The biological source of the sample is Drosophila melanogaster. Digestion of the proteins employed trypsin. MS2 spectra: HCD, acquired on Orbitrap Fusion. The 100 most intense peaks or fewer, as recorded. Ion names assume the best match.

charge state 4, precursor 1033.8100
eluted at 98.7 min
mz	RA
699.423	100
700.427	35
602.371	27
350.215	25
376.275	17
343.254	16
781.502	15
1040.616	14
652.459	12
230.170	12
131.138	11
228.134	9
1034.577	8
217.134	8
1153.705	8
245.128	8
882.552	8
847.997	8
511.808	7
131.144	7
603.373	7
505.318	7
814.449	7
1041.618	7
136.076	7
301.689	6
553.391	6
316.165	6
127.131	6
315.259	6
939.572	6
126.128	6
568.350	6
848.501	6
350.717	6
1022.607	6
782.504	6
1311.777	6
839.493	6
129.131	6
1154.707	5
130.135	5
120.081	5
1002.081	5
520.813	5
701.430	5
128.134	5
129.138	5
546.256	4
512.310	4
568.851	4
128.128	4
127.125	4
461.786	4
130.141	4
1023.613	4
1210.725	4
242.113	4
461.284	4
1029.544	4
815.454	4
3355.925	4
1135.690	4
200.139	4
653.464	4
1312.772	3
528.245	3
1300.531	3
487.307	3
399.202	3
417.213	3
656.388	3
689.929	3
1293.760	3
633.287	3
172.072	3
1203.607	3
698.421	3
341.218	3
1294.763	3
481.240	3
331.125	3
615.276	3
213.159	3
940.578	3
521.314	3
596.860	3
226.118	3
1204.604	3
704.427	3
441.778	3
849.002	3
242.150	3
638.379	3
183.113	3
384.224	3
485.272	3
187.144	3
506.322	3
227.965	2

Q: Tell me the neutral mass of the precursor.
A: Mass (neutral) 4131.211 Da, computed as (m/z − 1.00728) × 4.

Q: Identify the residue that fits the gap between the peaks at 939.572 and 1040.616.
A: With a residue mass of 101.048, threonine (T) matches the gap of 101.044.

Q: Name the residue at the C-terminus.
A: Lysine, written K.

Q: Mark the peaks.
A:
376.28 → y(1)
505.32 → y(2)
602.37 → y(3)
301.69 → y(3)^2
699.42 → y(4)
350.22 → y(4)^2
814.45 → y(5)
1029.54 → y(7)
1203.61 → y(9)
343.25 → b(1)
553.39 → b(3)
652.46 → b(4)
781.50 → b(5)
882.55 → b(6)
939.57 → b(7)
1040.62 → b(8)
1153.71 → b(9)
1210.73 → b(10)
1311.78 → b(11)
487.31 → y(2)-H2O
1022.61 → b(8)-H2O
1135.69 → b(9)-H2O
1293.76 → b(11)-H2O
315.26 → a(1)
172.07 → internal GN
200.14 → internal VQ-CO
213.16 → internal LV
217.13 → internal PF-CO
228.13 → internal VQ
245.13 → internal PF
316.17 → internal PFA
331.13 → internal SQD
341.22 → internal QVI
384.22 → internal LGNV
399.20 → internal GNVQ
417.21 → internal PFAT
546.26 → internal PFATE
633.29 → internal PFATES
120.08 → imm(F)
136.08 → imm(Y)
230.17 → whole tag
126.13 → tag reporter
127.13 → tag reporter
127.13 → tag reporter
128.13 → tag reporter
128.13 → tag reporter
129.13 → tag reporter
129.14 → tag reporter
130.14 → tag reporter
130.14 → tag reporter
131.14 → tag reporter
131.14 → tag reporter
350.72 → y(4)^2 isotope
506.32 → y(2) isotope
603.37 → y(3) isotope
653.46 → b(4) isotope
700.43 → y(4) isotope
701.43 → y(4) 2nd isotope
782.50 → b(5) isotope
815.45 → y(5) isotope
940.58 → b(7) isotope
1023.61 → b(8)-H2O isotope
1041.62 → b(8) isotope
1154.71 → b(9) isotope
1204.60 → y(9) isotope
1294.76 → b(11)-H2O isotope
1312.77 → b(11) isotope

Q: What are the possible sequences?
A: [TMT6plex]-IPLVETGTLGTLGNVQVIVPFATESYSSSQDPPEK[TMT6plex]
Probability: 0.99
Other possibilities: none found

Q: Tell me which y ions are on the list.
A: y1, y2, y3, y4, y5, y7 and y9.

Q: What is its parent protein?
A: E1 ubiquitin-activating enzyme (Uba1, Q8T0L3), residues 728 to 762.

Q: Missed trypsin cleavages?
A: No site was missed.